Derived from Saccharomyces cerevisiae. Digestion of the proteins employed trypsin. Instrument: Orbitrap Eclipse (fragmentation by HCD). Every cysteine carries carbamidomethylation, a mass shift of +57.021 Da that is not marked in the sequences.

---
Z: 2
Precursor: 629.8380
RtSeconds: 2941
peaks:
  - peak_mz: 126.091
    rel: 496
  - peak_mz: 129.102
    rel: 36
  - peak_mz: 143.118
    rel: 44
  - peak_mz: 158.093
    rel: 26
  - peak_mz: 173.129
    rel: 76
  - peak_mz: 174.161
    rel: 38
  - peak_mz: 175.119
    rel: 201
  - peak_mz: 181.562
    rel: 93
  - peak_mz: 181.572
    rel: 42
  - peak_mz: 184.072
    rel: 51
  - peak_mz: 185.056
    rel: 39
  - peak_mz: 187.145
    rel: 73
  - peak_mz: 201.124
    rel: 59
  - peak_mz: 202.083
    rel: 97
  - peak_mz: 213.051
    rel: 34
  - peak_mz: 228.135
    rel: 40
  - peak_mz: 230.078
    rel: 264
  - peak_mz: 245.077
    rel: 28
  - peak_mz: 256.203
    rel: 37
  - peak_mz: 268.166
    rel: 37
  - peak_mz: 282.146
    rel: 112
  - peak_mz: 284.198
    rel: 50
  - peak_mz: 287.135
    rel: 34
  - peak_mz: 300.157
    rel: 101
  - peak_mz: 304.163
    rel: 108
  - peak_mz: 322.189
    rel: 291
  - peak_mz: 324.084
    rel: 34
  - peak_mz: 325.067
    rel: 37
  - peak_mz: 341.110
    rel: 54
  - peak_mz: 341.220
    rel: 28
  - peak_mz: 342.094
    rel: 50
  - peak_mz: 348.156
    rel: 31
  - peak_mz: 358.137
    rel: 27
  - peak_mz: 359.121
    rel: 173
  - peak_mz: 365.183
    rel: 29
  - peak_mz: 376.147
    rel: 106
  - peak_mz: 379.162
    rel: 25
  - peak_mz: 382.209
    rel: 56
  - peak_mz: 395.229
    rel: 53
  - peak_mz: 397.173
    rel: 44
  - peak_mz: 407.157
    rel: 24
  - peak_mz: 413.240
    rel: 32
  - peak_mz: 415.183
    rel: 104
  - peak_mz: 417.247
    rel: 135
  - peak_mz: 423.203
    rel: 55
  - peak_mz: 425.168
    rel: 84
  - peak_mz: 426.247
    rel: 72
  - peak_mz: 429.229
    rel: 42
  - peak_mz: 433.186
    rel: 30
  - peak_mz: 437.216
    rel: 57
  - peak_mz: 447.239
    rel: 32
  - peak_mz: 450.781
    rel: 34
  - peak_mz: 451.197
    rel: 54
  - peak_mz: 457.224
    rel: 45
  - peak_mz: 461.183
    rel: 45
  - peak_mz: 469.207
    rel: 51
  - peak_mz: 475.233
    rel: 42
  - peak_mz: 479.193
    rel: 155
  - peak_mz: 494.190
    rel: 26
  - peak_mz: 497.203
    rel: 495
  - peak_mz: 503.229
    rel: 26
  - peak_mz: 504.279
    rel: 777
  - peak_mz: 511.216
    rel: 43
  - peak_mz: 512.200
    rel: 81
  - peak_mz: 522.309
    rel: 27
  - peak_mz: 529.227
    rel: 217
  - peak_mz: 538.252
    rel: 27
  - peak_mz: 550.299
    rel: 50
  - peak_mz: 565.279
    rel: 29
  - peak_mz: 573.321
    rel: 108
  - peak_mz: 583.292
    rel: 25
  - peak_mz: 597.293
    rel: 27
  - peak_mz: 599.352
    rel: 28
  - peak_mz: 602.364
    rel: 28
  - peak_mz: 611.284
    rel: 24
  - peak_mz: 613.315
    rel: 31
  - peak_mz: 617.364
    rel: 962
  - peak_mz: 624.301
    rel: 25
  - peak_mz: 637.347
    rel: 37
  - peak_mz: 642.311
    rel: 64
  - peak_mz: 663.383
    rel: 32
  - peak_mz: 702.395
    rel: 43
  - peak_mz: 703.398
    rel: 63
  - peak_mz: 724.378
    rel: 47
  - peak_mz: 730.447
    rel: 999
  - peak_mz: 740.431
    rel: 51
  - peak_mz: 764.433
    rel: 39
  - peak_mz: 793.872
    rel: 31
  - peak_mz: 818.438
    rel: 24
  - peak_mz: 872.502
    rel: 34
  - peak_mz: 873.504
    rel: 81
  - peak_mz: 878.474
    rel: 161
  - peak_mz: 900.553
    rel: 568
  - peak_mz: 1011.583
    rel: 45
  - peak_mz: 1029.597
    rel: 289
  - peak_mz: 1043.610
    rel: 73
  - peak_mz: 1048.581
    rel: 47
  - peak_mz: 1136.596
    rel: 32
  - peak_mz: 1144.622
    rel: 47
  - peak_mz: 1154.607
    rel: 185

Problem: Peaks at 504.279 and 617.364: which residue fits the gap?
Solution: Between the peaks lies a gap of 113.085, matching leucine or isoleucine (L/I), for which the residue mass is 113.084.

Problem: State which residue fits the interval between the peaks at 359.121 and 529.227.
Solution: The observed gap, 170.106, agrees with the residue mass of lysine (K) with acetylation, 170.106.

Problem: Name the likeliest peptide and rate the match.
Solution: NDEK[Acetyl]LLSIER [firm]

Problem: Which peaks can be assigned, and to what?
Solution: 126.09 -> immonium K(ac)-NH3, 143.12 -> immonium K(ac), 158.09 -> y1-NH3, 173.13 -> internal LS-CO, 175.12 -> y1, 201.12 -> internal LS, 202.08 -> a2, 213.05 -> b2-NH3, 230.08 -> b2, 245.08 -> internal DE, 256.20 -> internal K[Acetyl]L-CO, 282.15 -> internal EK[Acetyl]-H2O, 284.20 -> internal K[Acetyl]L, 287.14 -> y2-NH3, 300.16 -> internal EK[Acetyl], 304.16 -> y2, 341.11 -> b3-H2O, 342.09 -> b3-NH3, 359.12 -> b3, 395.23 -> internal EK[Acetyl]L-H2O, 397.17 -> internal DEK[Acetyl]-H2O, 413.24 -> internal EK[Acetyl]L, 415.18 -> internal DEK[Acetyl], 417.25 -> y3, 450.78 -> y7²⁺, 504.28 -> y4, 511.22 -> b4-H2O, 512.20 -> b4-NH3, 529.23 -> b4, 599.35 -> y5-H2O, 617.36 -> y5, 624.30 -> b5-H2O, 642.31 -> b5, 730.45 -> y6, 900.55 -> y7, 1011.58 -> y8-H2O, 1029.60 -> y8, 1144.62 -> y9

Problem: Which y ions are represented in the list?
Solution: y1, y2, y3, y4, y5, y6, y7, y8 and y9.

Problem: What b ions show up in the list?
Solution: b2, b3, b4 and b5.